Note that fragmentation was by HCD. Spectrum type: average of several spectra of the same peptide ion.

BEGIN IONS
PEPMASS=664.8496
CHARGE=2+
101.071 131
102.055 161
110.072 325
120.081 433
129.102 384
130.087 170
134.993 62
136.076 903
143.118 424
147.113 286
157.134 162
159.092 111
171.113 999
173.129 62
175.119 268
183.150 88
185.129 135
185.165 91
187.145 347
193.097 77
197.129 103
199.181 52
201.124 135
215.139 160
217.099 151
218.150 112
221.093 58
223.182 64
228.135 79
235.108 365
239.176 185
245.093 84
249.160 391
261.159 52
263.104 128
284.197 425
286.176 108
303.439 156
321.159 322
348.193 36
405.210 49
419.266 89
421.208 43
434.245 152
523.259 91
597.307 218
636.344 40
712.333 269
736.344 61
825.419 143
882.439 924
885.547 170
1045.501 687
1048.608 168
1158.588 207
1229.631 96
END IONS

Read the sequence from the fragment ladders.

Precursor neutral mass is 1327.685 Da (m/z 664.8496, charge state 2+).

Reading the y ions from the C-terminus, with water plus a proton (19.018) as the start:
y1 147.113: +128.095 = K
y? 321.159: +174.046 = maybe A + C, or S + S; order not shown
y? 434.245: +113.086 = L/I
y? 597.307: +163.062 = Y
y? 712.333: +115.026 = D
y? 825.419: +113.086 = L/I
y? 882.439: +57.020 = G
y? 1045.501: +163.062 = Y
y? 1158.588: +113.087 = L/I
y? 1229.631: +71.043 = A
Last y ion to MH+: 99.06 = V

b series, reading in from the N-terminus, initial value a proton (1.007):
b2 171.113: +170.106 = maybe A + V, or G + L/I; order not shown
b3 284.197: +113.084 = L/I

Combined: VALYGLDYL<gap 174.046>K. These steps give only the mass of each gap. L = Leu or Ile.

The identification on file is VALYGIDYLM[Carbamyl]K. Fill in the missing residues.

174.046 Da is M[Carbamyl], whose residues add up to 174.046.
Whole peptide: calculated 1327.685 Da, measured 1327.685.

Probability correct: 99%
Fragment assignments: {"147.113": "y1", "321.159": "y2", "434.245": "y3", "597.307": "y4", "712.333": "y5", "825.419": "y6", "882.439": "y7", "1045.501": "y8", "523.259": "y8++", "1158.588": "y9", "1229.631": "y10", "171.113": "b2", "284.197": "b3", "129.102": "y1-H2O", "130.087": "y1-NH3", "143.118": "a2", "157.134": "internal AL-CO", "185.129": "internal AL", "193.097": "internal YG-CO", "221.093": "internal YG", "348.193": "internal ALY", "405.210": "internal ALYG", "136.076": "immonium Y"}